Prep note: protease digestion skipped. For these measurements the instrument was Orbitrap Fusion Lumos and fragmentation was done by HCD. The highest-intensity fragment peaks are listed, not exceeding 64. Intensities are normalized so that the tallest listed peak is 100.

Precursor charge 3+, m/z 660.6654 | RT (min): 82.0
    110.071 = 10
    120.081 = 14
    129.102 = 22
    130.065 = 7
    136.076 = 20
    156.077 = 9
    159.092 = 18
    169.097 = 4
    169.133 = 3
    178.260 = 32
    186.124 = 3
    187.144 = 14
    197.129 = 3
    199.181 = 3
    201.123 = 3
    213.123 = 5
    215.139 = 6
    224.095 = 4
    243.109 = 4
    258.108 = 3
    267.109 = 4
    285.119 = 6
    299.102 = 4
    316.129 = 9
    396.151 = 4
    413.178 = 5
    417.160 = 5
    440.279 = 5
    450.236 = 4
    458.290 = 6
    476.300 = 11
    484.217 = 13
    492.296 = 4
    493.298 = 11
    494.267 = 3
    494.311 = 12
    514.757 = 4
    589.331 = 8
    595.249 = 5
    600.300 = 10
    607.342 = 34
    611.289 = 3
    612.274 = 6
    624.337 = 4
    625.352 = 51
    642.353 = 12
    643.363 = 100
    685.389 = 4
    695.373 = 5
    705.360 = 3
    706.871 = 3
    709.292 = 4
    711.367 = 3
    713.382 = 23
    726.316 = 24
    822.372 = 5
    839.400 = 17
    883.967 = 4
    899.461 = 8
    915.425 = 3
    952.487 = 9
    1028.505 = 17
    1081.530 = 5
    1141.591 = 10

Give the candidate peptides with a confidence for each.
GGKEDLIWELLNQAQEH (confidence 0.99)

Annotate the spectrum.
110.071 → immonium H
156.077 → y1
159.092 → immonium W
267.109 → y2-H2O
285.119 → y2
396.151 → y3-NH3
413.178 → y3
450.236 → b8^2+
484.217 → y4
514.757 → b9^2+
595.249 → y5-NH3
600.300 → b6
612.274 → y5
685.389 → a7
695.373 → b7-H2O
709.292 → y6-NH3
713.382 → b7
726.316 → y6
822.372 → y7-NH3
839.400 → y7
899.461 → b8
952.487 → y8
1028.505 → b9
1081.530 → y9
1141.591 → b10

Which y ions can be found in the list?
y1, y2, y3, y4, y5, y6, y7, y8 and y9.

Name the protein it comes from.
Serotransferrin (TF, P02787), residues 276 to 292.